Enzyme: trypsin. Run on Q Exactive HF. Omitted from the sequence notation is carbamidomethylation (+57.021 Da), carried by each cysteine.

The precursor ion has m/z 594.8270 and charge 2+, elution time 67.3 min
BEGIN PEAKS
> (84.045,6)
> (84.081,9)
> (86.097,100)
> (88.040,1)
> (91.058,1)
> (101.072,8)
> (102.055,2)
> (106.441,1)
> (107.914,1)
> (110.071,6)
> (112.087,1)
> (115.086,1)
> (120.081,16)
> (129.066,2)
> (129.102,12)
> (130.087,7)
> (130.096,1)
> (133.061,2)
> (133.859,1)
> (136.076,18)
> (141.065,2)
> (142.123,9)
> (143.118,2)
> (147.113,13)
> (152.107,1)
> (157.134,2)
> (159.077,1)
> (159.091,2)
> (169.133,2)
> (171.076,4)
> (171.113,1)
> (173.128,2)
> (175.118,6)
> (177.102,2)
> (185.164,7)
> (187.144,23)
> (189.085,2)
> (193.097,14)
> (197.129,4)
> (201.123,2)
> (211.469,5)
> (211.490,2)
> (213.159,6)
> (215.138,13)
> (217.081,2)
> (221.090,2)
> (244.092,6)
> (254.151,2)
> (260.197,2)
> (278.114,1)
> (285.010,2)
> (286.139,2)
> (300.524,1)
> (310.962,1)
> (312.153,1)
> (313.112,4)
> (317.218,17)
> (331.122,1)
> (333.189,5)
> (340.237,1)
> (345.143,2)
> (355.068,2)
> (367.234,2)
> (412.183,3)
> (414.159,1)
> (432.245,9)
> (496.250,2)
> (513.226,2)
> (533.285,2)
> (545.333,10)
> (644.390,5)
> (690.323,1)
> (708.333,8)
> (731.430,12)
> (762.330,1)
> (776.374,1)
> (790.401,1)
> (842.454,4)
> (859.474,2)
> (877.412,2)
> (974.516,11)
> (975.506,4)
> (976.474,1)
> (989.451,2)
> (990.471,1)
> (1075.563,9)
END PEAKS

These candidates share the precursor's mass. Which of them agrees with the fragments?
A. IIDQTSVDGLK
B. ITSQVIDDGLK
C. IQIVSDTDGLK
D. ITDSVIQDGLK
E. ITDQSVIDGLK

The answer is E, ITDQSVIDGLK. Ion types: b and y; matched: 5 for A, 7 for B, 6 for C, 8 for D and 10 for E.

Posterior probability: 0.99
Fragment ions:
m/z 84.045: Q-NH3 immonium
m/z 84.081: K-NH3 immonium
m/z 86.097: L/I immonium
m/z 88.040: D immonium
m/z 101.072: Q immonium
m/z 129.102: y1-H2O
m/z 130.087: y1-NH3
m/z 143.118: int GL-CO
m/z 147.113: y1
m/z 171.113: int GL
m/z 185.164: int VI-CO
m/z 187.144: a2
m/z 189.085: int TD-CO
m/z 197.129: b2-H2O
m/z 213.159: int VI
m/z 215.138: b2
m/z 217.081: int TD
m/z 244.092: int DQ
m/z 260.197: y2
m/z 286.139: int IDG
m/z 312.153: b3-H2O
m/z 313.112: int DQS-H2O
m/z 317.218: y3
m/z 331.122: int DQS
m/z 345.143: int TDQ
m/z 432.245: y4
m/z 545.333: y5
m/z 644.390: y6
m/z 731.430: y7
m/z 842.454: y8-NH3
m/z 974.516: y9
m/z 1075.563: y10